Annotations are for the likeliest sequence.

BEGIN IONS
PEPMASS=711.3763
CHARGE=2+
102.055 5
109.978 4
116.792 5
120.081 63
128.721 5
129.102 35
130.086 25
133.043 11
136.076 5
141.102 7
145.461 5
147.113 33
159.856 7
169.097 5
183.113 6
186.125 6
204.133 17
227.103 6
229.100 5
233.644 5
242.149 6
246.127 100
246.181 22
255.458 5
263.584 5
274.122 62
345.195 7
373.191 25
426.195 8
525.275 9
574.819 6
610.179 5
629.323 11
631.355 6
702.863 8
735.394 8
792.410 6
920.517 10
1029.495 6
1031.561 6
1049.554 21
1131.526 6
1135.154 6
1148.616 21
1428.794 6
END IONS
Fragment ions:
- a2, 246.127
- imm. F, 120.081
- b2, 274.122
- y1-18, 129.102
- y1, 147.113
- b3, 373.191
- y1-17, 130.086
- y2, 246.181
- y10, 1148.616
- y9, 1049.554
- b11-18^2, 629.323
- a1, 133.043
- y8, 920.517
- y9^2, 525.275
- precursor-17^2, 702.863
- y6, 735.394
- a3, 345.195
- y7, 792.410
- y9-18, 1031.561
- y10^2, 574.819
- b9, 1029.495
- y11^2, 631.355
- imm. E, 102.055
Candidates:
* C[+57.0215]LVEKGD[+57.0215]VAFVK [possible]
* C[+57.0215]LVEK[+57.0215]GDVAFVK [unlikely]
The peaks do not settle the modification site.

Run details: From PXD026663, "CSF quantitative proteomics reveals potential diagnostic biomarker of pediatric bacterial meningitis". Sample origin: Homo sapiens. CSF 50 ul, RapigestSF denaturation, DTT reduction, IAM alkylation, overnight trypsin digestion, desalting; nanoLC (EASY-nLC 1000) Q Exactive Plus, 120 min gradient, DDA HCD. Recorded for this sample: material: cerebrospinal fluid. The digestion used trypsin. The peak lists were processed by MaxQuant, which moves fragments of known charge to their 1+ m/z.